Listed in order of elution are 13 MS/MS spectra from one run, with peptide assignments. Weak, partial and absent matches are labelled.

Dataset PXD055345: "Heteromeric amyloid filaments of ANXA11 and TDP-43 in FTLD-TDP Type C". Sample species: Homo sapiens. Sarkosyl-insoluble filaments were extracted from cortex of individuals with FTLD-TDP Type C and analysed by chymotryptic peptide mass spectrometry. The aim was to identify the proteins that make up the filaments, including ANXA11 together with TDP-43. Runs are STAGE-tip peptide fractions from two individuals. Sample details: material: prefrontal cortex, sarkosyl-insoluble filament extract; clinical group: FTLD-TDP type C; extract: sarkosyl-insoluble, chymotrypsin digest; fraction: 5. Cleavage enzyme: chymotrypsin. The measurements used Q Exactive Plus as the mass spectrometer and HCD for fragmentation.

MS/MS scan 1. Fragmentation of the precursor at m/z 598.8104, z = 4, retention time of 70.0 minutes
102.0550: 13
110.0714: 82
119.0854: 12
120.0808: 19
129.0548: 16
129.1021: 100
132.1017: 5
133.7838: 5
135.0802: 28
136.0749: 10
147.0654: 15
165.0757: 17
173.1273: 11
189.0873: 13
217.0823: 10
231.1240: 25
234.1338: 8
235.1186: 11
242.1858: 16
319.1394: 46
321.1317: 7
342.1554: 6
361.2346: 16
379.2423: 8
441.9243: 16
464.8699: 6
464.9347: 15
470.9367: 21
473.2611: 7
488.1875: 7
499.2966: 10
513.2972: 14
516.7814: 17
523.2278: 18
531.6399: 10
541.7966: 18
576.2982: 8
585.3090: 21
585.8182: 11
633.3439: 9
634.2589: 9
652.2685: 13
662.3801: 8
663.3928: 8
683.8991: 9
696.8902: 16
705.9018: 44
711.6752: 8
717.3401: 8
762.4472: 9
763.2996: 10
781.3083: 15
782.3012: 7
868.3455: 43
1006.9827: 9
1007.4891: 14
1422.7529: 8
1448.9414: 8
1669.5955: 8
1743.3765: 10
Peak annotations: 319.1394 (y2 +HY); 523.2278 (y4 +GF); 652.2685 (y5 +E); 781.3083 (y6 +E); 868.3455 (y7 +S); 1006.9827 (y17^2+); 717.3401 (y18^3+ +H); 242.1858 (b2 +LK); 379.2423 (b3 +H); 662.3801 (b11^2+); 441.9243 (b11^3+); 705.9018 (b12^2+ +S); 470.9367 (b12^3+); 762.4472 (b13^2+ +I); 634.2589 (y5-H2O); 763.2996 (y6-H2O); 361.2346 (b3-H2O); 696.8902 (b12-H2O^2+); 189.0873 (int SE-CO); 217.0823 (int SE); 235.1186 (int HP); 342.1554 (int GFH); 102.0550 (imm(E)); 110.0714 (imm(H)); 120.0808 (imm(F)); 136.0749 (imm(Y)); 1007.4891 (y17^2+ M+1)
Call: LKHPNIVRLHDSISEEGFHY at M+1
Probability correct: 90%

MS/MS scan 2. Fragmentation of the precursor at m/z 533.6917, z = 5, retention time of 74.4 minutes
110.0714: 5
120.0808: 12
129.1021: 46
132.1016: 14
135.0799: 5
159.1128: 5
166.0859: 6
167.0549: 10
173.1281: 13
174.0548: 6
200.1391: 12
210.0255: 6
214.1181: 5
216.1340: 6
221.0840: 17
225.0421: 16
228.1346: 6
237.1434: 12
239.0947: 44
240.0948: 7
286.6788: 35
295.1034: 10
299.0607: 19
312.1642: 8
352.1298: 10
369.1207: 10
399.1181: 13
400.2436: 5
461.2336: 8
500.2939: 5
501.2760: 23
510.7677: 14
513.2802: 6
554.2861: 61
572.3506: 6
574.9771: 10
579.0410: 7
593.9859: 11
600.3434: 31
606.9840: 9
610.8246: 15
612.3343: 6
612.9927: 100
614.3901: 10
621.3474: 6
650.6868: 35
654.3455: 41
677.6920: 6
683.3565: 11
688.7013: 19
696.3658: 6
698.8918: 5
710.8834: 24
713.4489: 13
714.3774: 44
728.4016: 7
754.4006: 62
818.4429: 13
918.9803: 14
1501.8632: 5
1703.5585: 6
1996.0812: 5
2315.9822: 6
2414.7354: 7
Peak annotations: 166.0859 (y1 +F); 461.2336 (y10^2+); 510.7677 (y11^2+ +V); 554.2861 (y12^2+ +S); 610.8246 (y13^2+ +I); 654.3455 (y14^2+ +S); 710.8834 (y15^2+ +I); 754.4006 (y16^2+ +S); 818.4429 (y17^2+ +K); 574.9771 (y18^3+ +S); 593.9859 (y19^3+ +G); 918.9803 (y20^2+ +G); 612.9927 (y20^3+); 650.6868 (y21^3+ +L); 688.7013 (y22^3+ +N); 501.2760 (b5); 600.3434 (b6 +V); 714.3774 (b7 +N); 572.3506 (a6); 200.1391 (int NL-CO); 214.1181 (int VN); 216.1340 (int SK); 228.1346 (int NL); 120.0808 (imm(F))
Call: GSRSLVNLGGSKSISISVARGGGRGSGF at M+1
Probability correct: 99%

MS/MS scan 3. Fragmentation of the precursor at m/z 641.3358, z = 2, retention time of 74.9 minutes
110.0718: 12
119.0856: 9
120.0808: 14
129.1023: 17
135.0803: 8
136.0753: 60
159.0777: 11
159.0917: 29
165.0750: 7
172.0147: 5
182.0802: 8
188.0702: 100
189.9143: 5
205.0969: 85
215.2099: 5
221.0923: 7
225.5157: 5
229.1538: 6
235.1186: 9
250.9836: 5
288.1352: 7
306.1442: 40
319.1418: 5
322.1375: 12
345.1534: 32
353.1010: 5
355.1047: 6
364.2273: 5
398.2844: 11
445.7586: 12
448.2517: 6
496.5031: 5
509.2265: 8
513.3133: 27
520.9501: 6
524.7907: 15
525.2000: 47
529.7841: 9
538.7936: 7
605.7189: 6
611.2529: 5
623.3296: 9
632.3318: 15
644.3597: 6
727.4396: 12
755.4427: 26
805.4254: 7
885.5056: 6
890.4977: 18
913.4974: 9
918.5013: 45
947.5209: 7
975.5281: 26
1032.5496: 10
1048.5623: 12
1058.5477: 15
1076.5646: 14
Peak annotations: 205.0969 (y1 +W); 306.1442 (y2 +T); 398.2844 (b3 +RKL); 513.3133 (b4 +D); 755.4427 (b6 +EL); 918.5013 (b7 +Y); 975.5281 (b8 +G); 1076.5646 (b9 +T); 538.7936 (b9^2+); 288.1352 (y2-H2O); 345.1534 (y3-H2O); 1058.5477 (b9-H2O); 529.7841 (b9-H2O^2+); 727.4396 (a6); 632.3318 (prec-NH3^2+); 159.0777 (int GT); 221.0923 (int YG); 322.1375 (int YGT); 136.0753 (imm(Y)); 159.0917 (imm(W))
Call: RKLDELYGTW at M+1
Probability correct: 99%

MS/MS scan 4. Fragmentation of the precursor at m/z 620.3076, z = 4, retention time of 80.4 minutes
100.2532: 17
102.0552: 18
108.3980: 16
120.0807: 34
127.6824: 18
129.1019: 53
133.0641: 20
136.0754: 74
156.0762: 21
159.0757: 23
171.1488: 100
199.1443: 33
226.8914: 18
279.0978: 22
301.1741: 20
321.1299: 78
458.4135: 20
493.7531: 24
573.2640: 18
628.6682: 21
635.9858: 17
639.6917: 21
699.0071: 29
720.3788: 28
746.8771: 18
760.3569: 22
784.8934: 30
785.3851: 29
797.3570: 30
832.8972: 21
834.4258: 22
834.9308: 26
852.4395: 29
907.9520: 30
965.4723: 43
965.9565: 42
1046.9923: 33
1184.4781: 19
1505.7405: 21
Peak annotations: 852.4395 (y7); 720.3788 (y12^2+); 784.8934 (y13^2+ +E); 834.4258 (y14^2+ +V); 907.9520 (y15^2+ +F); 965.4723 (y16^2+ +D); 1046.9923 (y17^2+ +Y); 760.3569 (y19^3+ +GE); 199.1443 (b2 +VV); 746.8771 (b13-H2O^2+); 832.8972 (b15-H2O^2+); 171.1488 (a2); 279.0978 (int YD); 102.0552 (imm(E)); 120.0807 (imm(F)); 136.0754 (imm(Y)); 834.9308 (y14^2+ M+1)
Call: VVGEYDFVETRSKDGVC[Carbamidomethyl]VRVY at M+1
Probability correct: 90%

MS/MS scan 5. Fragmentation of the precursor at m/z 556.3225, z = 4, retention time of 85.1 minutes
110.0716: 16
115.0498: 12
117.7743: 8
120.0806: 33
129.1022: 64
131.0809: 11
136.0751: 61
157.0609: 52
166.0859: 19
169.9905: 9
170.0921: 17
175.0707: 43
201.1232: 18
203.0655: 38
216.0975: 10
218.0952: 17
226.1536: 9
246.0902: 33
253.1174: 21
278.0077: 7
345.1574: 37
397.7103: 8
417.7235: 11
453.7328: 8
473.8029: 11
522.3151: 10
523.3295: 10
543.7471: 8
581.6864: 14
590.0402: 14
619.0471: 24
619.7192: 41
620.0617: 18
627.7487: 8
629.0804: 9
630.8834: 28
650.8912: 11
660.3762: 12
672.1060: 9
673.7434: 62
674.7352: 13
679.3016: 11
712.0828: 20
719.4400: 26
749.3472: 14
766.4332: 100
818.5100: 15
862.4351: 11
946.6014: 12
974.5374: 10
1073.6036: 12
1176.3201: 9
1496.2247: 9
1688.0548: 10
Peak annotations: 166.0859 (y1 +F); 253.1174 (y2 +S); 719.4400 (y6); 818.5100 (y7 +V); 946.6014 (y8 +K); 473.8029 (y8^2+); 523.3295 (y9^2+ +V); 630.8834 (y11^2+ +SQ); 581.6864 (y16^3+); 673.7434 (y18^3+ +YI); 712.0828 (y19^3+ +D); 203.0655 (b2 +SD); 749.3472 (b7); 862.4351 (b8 +I); 175.0707 (a2); 120.0806 (imm(F)); 136.0751 (imm(Y))
Call: SDYIRGGIVSQVKVPKKISF at M+1
Probability correct: 99%

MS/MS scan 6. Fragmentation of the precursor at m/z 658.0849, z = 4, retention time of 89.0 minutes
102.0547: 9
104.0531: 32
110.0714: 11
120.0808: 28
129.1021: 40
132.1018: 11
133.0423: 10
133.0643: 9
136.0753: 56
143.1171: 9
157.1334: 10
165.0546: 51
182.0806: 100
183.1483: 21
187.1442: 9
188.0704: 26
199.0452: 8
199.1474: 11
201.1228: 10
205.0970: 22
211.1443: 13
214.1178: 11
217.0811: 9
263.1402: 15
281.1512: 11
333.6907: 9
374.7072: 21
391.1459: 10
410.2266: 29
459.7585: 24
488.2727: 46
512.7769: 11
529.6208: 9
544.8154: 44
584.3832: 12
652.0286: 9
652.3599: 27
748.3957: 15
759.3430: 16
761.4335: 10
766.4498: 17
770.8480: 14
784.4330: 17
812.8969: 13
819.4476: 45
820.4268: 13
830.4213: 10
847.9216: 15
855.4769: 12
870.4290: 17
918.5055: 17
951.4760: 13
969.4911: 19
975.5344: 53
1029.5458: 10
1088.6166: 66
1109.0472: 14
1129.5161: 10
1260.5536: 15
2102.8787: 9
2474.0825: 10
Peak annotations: 182.0806 (y1 +Y); 281.1512 (y2 +V); 870.4290 (y7); 770.8480 (y13^2+); 748.3957 (b8); 374.7072 (b8^2+); 819.4476 (b9 +A); 410.2266 (b9^2+); 918.5055 (b10 +V); 459.7585 (b10^2+); 975.5344 (b11 +G); 488.2727 (b11^2+); 1088.6166 (b12 +I); 544.8154 (b12^2+); 263.1402 (y2-H2O); 183.1483 (int IP-CO); 201.1228 (int LS); 211.1443 (int IP); 217.0811 (int SE); 391.1459 (int VC[Carbamidomethyl]M); 102.0547 (imm(E)); 104.0531 (imm(M)); 110.0714 (imm(H)); 133.0423 (imm(C(cam))); 136.0753 (imm(Y))
Call: KHVSPAGAAVGIPLSEDEAKVC[Carbamidomethyl]MVY at M+1
Probability correct: 90%

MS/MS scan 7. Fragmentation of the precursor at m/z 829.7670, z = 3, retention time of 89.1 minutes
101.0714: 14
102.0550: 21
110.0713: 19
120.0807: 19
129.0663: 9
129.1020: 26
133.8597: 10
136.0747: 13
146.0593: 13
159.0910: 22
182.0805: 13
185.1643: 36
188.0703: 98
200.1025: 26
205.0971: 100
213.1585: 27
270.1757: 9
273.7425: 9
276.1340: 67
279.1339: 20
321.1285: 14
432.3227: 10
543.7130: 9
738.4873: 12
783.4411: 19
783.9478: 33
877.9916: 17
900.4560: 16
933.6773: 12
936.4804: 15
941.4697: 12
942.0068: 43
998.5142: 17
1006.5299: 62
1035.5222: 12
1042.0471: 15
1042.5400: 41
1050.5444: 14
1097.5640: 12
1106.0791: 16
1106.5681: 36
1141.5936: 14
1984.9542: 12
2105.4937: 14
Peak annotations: 205.0971 (y1 +W); 276.1340 (y2 +A); 213.1585 (b2 +VI); 738.4873 (b7); 783.4411 (b14^2+); 942.0068 (b17^2+ +STE); 1006.5299 (b18^2+ +E); 1042.0471 (b19^2+ +A); 1106.0791 (b20^2+ +Q); 1141.5936 (b21^2+ +A); 1097.5640 (b20-NH3^2+); 185.1643 (a2); 200.1025 (int AQ); 101.0714 (imm(Q)); 102.0550 (imm(E)); 159.0910 (imm(W)); 783.9478 (b14^2+ M+1); 1042.5400 (b19^2+ M+1)
Call: VILGNKIDISERQVSTEEAQAW at M+1
Probability correct: 90%

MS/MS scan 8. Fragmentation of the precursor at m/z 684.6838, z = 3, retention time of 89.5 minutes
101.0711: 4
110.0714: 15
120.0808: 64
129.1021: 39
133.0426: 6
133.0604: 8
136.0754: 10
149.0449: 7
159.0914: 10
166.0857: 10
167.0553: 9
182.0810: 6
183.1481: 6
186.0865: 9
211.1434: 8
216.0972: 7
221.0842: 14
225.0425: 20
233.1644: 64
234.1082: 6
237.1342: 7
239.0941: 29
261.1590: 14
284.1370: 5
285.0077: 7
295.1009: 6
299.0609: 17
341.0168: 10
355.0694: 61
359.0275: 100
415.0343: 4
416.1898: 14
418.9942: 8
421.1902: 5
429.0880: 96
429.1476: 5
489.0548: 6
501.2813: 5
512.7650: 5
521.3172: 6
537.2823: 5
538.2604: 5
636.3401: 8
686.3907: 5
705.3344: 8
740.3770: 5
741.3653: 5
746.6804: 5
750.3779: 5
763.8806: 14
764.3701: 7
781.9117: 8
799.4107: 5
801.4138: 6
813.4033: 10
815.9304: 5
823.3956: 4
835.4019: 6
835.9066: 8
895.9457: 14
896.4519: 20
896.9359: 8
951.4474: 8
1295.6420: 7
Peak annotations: 166.0857 (y1 +F); 501.2813 (y4 +HVV); 686.3907 (y6 +GK); 801.4138 (y7 +D); 815.9304 (y14^2+); 895.9457 (y15^2+ +C[Carbamidomethyl]); 261.1590 (b2 +FI); 421.1902 (b3 +C[Carbamidomethyl]); 951.4474 (b8); 835.4019 (b14-H2O^2+); 835.9066 (b14-NH3^2+); 233.1644 (a2); 110.0714 (imm(H)); 120.0808 (imm(F)); 133.0426 (imm(C(cam))); 159.0914 (imm(W)); 896.4519 (y15^2+ M+1)
Call: FIC[Carbamidomethyl]TAKTEWLDGKHVVF at M+1
Probability correct: 90%

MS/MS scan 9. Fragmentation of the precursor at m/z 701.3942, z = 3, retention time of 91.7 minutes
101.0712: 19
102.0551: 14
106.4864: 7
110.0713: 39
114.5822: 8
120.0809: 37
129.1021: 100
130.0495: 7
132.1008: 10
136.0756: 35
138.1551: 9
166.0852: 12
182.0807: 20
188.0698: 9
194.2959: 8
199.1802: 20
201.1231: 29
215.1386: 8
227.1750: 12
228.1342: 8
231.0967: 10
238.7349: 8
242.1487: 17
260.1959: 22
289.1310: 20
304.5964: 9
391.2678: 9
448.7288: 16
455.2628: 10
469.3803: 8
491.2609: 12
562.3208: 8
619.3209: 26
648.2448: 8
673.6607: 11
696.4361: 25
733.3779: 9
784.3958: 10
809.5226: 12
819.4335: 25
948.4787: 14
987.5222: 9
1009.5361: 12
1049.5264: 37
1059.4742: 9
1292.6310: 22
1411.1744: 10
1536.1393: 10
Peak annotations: 132.1008 (y1 +L); 260.1959 (y2 +K); 491.2609 (y4 +AC[Carbamidomethyl]); 619.3209 (y5 +Q); 819.4335 (y7 +SL); 948.4787 (y8 +E); 1049.5264 (y9 +T); 1292.6310 (y12 +GSV); 227.1750 (b2 +LL); 696.4361 (b6); 809.5226 (b7 +I); 199.1802 (a2); 455.2628 (int VNQI); 101.0712 (imm(Q)); 102.0551 (imm(E))
Call: LLKVNQIGSVTESLQAC[Carbamidomethyl]KL at M+1
Probability correct: 65%
Other possibilities: LLKVNQIGSVTESIQAC[Carbamidomethyl]KL at M+1 (30%)
Mass alone cannot separate the I and L versions.

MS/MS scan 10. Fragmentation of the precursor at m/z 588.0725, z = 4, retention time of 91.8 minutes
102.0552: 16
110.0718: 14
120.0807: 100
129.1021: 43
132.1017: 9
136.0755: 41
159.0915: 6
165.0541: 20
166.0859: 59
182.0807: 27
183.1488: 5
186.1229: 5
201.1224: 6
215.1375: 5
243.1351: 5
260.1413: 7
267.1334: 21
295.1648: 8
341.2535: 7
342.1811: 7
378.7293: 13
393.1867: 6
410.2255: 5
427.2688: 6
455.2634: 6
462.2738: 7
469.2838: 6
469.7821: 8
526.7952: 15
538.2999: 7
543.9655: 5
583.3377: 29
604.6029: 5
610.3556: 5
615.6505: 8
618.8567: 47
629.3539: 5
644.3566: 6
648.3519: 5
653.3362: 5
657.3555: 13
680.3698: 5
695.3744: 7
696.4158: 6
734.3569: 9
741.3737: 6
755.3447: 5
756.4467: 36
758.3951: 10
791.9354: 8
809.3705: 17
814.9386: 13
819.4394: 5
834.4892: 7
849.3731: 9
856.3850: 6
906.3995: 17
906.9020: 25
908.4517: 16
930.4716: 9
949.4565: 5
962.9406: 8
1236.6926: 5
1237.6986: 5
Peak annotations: 166.0859 (y1 +F); 267.1334 (y2 +T); 696.4158 (b6); 469.2838 (b8^2+ +LQ); 526.7952 (b9^2+ +N[Deamidated]); 583.3377 (b10^2+ +L); 1236.6926 (b11 +A); 618.8567 (b11^2+); 814.9386 (b15^2+); 657.3555 (b18^3+ +PPF); 342.1811 (int PPF); 393.1867 (int PGTH); 455.2634 (int PPFI); 110.0718 (imm(H)); 120.0807 (imm(F)); 1237.6986 (b11 M+1)
Call: KRKPADLQN[Deamidated]LAPGTHPPFITF
Probability correct: 80%
Other possibilities: KRKPADLQ[Deamidated]NLAPGTHPPFITF (10%)
Too few site-determining ions to place the modification firmly.

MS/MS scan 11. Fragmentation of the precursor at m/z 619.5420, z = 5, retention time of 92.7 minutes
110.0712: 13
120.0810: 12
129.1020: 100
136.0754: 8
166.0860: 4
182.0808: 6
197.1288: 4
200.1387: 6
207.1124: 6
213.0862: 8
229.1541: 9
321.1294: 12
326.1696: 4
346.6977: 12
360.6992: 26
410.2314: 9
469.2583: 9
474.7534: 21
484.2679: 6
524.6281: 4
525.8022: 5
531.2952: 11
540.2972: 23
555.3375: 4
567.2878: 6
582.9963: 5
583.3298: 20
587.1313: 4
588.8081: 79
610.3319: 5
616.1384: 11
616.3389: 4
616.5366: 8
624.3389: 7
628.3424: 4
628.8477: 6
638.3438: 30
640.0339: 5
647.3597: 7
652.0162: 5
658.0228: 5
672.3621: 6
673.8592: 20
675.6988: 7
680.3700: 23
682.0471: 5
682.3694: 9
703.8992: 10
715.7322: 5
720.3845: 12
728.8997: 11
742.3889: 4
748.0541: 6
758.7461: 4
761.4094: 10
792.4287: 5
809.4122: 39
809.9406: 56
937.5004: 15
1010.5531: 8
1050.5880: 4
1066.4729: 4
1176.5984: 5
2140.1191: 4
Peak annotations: 182.0808 (y1 +Y); 567.2878 (y4 +RTQ); 680.3700 (y5 +I); 809.4122 (y6 +E); 937.5004 (y7 +K); 469.2583 (y7^2+); 1050.5880 (y8 +L); 525.8022 (y8^2+); 647.3597 (y11^2+ +TAA); 703.8992 (y12^2+ +L); 761.4094 (y13^2+ +D); 809.9406 (y14^2+ +P); 540.2972 (y14^3+); 582.9963 (y15^3+ +K); 715.7322 (y19^3+); 758.7461 (y20^3+ +E); 583.3298 (b5); 720.3845 (b6 +H); 360.6992 (b6^2+); 410.2314 (b7^2+ +V); 474.7534 (b8^2+ +E); 531.2952 (b9^2+ +L); 1176.5984 (b10 +D); 588.8081 (b10^2+); 638.3438 (b11^2+ +V); 673.8592 (b12^2+ +A); 524.6281 (b14^3+ +KP); 658.0228 (b18^3+); 728.8997 (b13-H2O^2+); 555.3375 (a5); 200.1387 (int AK); 213.0862 (int PD); 326.1696 (int PDL); 110.0712 (imm(H)); 136.0754 (imm(Y))
Call: ARQQVHVELDVAKPDLTAALKEIRTQY at M+1
Probability correct: 99%

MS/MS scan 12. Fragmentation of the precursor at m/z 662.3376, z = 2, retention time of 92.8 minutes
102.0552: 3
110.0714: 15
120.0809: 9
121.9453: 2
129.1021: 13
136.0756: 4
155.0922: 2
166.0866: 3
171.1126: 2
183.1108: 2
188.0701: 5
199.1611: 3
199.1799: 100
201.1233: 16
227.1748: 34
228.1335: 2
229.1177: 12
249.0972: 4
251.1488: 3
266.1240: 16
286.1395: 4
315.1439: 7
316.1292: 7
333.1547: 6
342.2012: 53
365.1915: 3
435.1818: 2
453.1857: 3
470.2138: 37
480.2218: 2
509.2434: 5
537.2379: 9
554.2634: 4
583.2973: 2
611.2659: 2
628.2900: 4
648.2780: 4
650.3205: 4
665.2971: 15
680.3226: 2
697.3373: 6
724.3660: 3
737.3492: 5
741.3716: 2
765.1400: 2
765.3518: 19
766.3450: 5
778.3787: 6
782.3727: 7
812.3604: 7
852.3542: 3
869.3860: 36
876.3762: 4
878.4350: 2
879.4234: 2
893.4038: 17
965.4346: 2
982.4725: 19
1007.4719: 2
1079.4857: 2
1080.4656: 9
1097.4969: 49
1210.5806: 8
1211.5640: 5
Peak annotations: 333.1547 (y2 +QW); 470.2138 (y3 +H); 583.2973 (y4 +I); 697.3373 (y5 +N); 812.3604 (y6 +N[Deamidated]); 869.3860 (y7 +G); 982.4725 (y8 +L); 1097.4969 (y9 +D); 1210.5806 (y10 +L); 227.1748 (b2 +IL); 342.2012 (b3 +D); 741.3716 (b7); 315.1439 (y2-H2O); 316.1292 (y2-NH3); 453.1857 (y3-NH3); 852.3542 (y7-NH3); 1079.4857 (y9-H2O); 1080.4656 (y9-NH3); 199.1799 (a2); 171.1126 (int LG); 201.1233 (int LD-CO); 228.1335 (int NI); 229.1177 (int LD); 251.1488 (int IH); 266.1240 (int HQ); 286.1395 (int DLG); 365.1915 (int NIH); 480.2218 (int N[Deamidated]NIH); 110.0714 (imm(H))
Call: ILDLGN[Deamidated]NIHQW
Probability correct: 95%

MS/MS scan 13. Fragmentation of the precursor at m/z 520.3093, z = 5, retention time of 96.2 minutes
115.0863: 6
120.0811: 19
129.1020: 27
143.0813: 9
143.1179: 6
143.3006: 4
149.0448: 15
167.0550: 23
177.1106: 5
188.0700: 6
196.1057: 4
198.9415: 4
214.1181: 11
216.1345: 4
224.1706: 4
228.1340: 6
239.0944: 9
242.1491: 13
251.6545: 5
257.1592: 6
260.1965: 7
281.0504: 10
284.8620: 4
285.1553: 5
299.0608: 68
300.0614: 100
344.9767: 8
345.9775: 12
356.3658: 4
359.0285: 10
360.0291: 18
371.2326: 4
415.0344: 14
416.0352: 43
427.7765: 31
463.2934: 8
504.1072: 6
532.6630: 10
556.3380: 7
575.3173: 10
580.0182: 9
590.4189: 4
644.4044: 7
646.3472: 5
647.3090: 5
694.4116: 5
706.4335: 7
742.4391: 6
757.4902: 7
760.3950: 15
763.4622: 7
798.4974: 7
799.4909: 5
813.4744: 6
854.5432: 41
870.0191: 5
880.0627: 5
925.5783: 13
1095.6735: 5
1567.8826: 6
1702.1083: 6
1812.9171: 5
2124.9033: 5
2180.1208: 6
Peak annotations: 260.1965 (y2 +KL); 644.4044 (y5 +ERV); 757.4902 (y6 +I); 854.5432 (y7 +P); 427.7765 (y7^2+); 925.5783 (y8 +A); 463.2934 (y8^2+); 1095.6735 (y10 +AV); 706.4335 (y13^2+ +SKT); 798.4974 (y15^2+ +AI); 532.6630 (y15^3+); 556.3380 (y16^3+ +A); 580.0182 (y17^3+ +A); 575.3173 (b5); 646.3472 (b6 +A); 760.3950 (b8 +GG); 214.1181 (int GGV); 228.1340 (int GVA); 242.1491 (int LAG); 285.1553 (int AGGV); 120.0811 (imm(F))
Call: AKDFLAGGVAAAISKTAVAPIERVKL at M+1
Probability correct: 99%